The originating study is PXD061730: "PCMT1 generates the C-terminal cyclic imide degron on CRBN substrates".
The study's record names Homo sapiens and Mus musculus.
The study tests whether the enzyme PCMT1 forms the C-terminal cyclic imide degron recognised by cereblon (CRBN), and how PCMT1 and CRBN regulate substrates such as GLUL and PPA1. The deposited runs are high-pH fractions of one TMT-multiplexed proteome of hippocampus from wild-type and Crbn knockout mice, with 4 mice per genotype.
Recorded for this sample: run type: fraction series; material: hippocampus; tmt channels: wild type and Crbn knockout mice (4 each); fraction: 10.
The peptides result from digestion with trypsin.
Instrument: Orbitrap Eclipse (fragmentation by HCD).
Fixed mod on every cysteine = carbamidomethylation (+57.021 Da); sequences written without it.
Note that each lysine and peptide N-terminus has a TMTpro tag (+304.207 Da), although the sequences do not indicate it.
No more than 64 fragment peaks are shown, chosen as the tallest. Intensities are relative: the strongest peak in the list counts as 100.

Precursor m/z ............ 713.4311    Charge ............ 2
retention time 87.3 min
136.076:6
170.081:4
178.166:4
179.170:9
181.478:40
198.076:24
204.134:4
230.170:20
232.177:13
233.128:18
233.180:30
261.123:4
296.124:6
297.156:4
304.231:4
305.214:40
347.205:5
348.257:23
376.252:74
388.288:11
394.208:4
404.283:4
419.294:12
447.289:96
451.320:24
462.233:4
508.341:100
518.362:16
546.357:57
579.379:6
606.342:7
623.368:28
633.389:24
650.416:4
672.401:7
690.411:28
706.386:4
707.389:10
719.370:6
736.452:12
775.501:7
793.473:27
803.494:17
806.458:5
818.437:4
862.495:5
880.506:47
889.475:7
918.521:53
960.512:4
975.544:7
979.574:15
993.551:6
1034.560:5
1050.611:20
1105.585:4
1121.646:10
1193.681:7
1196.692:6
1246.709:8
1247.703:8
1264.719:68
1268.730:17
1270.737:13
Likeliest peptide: AAVSGDVAK
How sure: favoured, 75%
Ion assignments:
- cleaved tag, 305.21
- a1, 348.26
- b1, 376.25
- a2, 419.29
- b2, 447.29
- y1, 451.32
- a3, 518.36
- b3, 546.36
- b4, 633.39
- b5-H2O, 672.40
- b5, 690.41
- y4, 736.45
- y5, 793.47
- y6-H2O, 862.50
- y6, 880.51
- b8, 975.54
- y7, 979.57
- y8, 1050.61